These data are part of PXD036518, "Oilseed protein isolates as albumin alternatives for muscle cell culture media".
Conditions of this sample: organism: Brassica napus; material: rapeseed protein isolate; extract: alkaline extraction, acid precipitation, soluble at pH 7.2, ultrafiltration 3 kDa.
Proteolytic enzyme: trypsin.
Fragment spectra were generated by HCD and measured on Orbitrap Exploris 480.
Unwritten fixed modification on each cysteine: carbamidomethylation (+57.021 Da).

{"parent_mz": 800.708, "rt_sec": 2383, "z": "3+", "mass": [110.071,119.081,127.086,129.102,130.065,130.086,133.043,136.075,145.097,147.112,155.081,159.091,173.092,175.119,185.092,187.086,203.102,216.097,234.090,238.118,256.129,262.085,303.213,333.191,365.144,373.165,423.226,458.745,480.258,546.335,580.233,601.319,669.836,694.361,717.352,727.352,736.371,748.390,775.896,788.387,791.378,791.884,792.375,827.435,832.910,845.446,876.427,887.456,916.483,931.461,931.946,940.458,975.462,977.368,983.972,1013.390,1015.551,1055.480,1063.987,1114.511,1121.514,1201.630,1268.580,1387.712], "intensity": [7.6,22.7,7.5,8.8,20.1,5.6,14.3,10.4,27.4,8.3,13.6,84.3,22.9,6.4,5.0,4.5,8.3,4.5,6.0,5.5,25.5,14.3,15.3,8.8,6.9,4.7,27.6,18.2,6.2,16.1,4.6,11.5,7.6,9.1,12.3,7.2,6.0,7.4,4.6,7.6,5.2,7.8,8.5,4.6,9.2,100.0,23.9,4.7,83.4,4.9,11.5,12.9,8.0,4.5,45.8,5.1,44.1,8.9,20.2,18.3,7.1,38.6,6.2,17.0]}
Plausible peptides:
1) ATTCSQSNYWWVAPSDKDRK - confident, 99%
Modifications: only the fixed ones
Monoisotopic mass: 2399.0964 Da
Share of listed intensity explained: 82%
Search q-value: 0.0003
Measured neutral mass: 2399.102 Da
Interpreted peaks: 147.112 y1, 303.213 y2, 546.335 y4, 748.390 y6, 845.446 y7, 423.226 y7²⁺, 916.483 y8, 458.745 y8²⁺, 1015.551 y9, 1201.630 y10, 601.319 y10²⁺, 1387.712 y11, 694.361 y11²⁺, 775.896 y12²⁺, 832.910 y13²⁺, 876.427 y14²⁺, 940.458 y15²⁺, 983.972 y16²⁺, 1063.987 y17²⁺, 1114.511 y18²⁺, 173.092 b2, 1013.390 b9, 129.102 y1-H2O, 130.086 y1-NH3, 827.435 y7-H2O, 931.946 y15-NH3²⁺, 975.462 y16-NH3²⁺, 1055.480 y17-NH3²⁺, 155.081 b2-H2O, 256.129 b3-H2O, 145.097 a2, 185.092 int(PS), 203.102 int(TT), 216.097 int(SQ), 234.090 int(TC-CO), 262.085 int(TC), 365.144 int(SNY), 373.165 int(WW), 133.043 C(cam) immonium, 136.075 Y immonium, 159.091 W immonium